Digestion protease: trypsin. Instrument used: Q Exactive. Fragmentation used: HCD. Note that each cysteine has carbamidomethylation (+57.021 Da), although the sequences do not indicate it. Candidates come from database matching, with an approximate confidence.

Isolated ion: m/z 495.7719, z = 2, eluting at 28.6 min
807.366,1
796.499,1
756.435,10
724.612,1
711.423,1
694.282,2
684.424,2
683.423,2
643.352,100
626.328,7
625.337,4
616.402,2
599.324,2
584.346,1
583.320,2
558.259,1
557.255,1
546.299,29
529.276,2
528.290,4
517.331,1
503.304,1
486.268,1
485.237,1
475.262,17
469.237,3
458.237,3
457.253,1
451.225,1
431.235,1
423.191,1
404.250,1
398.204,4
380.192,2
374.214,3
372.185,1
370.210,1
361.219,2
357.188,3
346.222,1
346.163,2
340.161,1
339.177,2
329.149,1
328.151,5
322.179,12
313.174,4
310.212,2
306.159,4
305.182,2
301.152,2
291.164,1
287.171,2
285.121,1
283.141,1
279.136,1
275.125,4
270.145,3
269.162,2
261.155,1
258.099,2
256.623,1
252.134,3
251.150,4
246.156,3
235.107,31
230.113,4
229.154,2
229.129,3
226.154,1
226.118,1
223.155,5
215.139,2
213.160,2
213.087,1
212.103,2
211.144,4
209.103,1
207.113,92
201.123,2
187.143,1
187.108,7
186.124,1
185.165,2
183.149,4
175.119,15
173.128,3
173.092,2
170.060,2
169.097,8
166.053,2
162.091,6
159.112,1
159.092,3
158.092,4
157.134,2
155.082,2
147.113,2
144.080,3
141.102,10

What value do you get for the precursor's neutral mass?
989.529 Da, found by subtracting 1.00728 from the m/z and multiplying the difference by 2.

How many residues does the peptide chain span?
9 residues long.

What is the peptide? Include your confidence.
SFLPATQAR
ID confidence: 0.99

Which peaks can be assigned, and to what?
175.12 is y1 | 246.16 is y2 | 374.21 is y3 | 475.26 is y4 | 546.30 is y5 | 643.35 is y6 | 322.18 is y6²⁺ | 756.44 is y7 | 235.11 is b2 | 158.09 is y1-NH3 | 229.13 is y2-NH3 | 357.19 is y3-NH3 | 457.25 is y4-H2O | 458.24 is y4-NH3 | 528.29 is y5-H2O | 529.28 is y5-NH3 | 625.34 is y6-H2O | 626.33 is y6-NH3 | 313.17 is y6-H2O²⁺ | 370.21 is y7-NH3²⁺ | 599.32 is b6-H2O | 207.11 is a2 | 141.10 is int(PA-CO) | 155.08 is int(AT-H2O) | 169.10 is int(PA) | 173.09 is int(AT) | 183.15 is int(LP-CO) | 211.14 is int(LP) | 212.10 is int(TQ-H2O) | 230.11 is int(TQ) | 252.13 is int(PAT-H2O) | 270.15 is int(PAT) | 283.14 is int(ATQ-H2O) | 301.15 is int(ATQ) | 372.19 is int(ATQA) | 398.20 is int(PATQ) | 469.24 is int(PATQA)

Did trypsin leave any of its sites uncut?
No site was missed.

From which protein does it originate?
Mitochondrial outer membrane protein porin (MMYC01_203159, A0A175VWW7), residues 101 to 109.

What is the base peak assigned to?
m/z 643.352 represents y6, namely the last 6 residues (PATQAR), charge 1+.